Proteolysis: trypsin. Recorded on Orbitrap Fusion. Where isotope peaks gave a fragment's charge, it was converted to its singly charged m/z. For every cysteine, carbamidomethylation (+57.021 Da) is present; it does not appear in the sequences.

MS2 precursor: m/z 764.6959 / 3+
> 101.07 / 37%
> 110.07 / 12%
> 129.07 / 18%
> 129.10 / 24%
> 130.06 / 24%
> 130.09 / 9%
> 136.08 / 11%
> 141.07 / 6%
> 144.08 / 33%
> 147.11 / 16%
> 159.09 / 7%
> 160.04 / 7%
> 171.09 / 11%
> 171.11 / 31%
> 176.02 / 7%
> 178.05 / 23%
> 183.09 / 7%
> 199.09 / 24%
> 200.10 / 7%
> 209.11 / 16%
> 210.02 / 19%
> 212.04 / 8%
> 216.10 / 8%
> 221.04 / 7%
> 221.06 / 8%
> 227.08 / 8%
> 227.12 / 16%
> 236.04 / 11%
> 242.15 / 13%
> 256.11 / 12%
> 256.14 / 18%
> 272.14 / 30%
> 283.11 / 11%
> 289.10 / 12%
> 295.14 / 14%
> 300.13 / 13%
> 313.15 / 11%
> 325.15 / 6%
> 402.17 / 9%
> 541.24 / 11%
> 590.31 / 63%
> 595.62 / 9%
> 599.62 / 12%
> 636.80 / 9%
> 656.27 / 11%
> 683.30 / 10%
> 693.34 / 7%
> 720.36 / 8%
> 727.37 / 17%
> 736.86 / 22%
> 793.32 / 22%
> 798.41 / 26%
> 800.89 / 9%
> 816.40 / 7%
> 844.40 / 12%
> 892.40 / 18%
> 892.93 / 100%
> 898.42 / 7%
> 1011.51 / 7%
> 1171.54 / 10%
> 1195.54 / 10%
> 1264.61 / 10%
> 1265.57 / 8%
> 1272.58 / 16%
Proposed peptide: LGAQECQLQTGTLVHDCYAK
Confidence: fairly confident, 90%
Modified residues: only the fixed ones; Calculated monoisotopic mass: 2291.0675 Da; Mass error: -0.7 ppm; Cleavages seen: 8 of 19; Measured neutral mass: 2291.066 Da; Residues whose order the peaks leave open: L1-G2, Q4-Q9, T10-L13, C17-A19
Ions assigned:
m/z 101.07: imm. Q
m/z 110.07: imm. H
m/z 129.10: y1-H2O
m/z 130.09: y1-NH3
m/z 136.08: imm. Y
m/z 147.11: y1
m/z 171.11: b2
m/z 242.15: b3
m/z 541.24: y4
m/z 656.27: y5
m/z 793.32: y6
m/z 892.40: y7
m/z 1264.61: y11